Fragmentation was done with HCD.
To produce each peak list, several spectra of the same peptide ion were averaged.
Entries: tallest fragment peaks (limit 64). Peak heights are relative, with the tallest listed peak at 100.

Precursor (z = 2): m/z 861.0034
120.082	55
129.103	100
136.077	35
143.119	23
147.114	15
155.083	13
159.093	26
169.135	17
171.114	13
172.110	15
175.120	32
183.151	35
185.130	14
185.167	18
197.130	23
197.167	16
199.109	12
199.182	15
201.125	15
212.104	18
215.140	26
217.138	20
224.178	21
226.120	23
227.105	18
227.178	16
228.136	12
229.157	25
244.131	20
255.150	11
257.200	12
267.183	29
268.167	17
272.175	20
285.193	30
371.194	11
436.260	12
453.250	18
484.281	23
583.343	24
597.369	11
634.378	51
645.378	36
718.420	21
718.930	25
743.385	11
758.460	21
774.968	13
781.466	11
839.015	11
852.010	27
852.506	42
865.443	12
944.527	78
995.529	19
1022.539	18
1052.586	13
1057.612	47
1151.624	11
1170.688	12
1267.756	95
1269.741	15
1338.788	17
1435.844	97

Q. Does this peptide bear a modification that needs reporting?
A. The answer is yes: carboxylation on K1.

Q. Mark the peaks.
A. 175.120 = y1; 272.175 = y2; 645.378 = y5; 758.460 = y6; 944.527 = y8; 1057.612 = y9; 1170.688 = y10; 1267.756 = y11; 634.378 = y11++; 1338.788 = y12; 1435.844 = y13; 718.420 = y13++; 774.968 = y14++; 255.150 = y2-NH3; 268.167 = b2-H2O; 436.260 = b4-H2O; 852.010 = parent-H2O++; 852.506 = parent-NH3++; 143.119 = internal-IG-CO; 171.114 = internal-IG; 199.182 = internal-LI-CO; 227.178 = internal-LI; 136.077 = Imm-Y; 718.930 = y13++ M+1

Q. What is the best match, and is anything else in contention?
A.
- K[+43.9898]LPAPLIGELPYLPR [secure, 99%]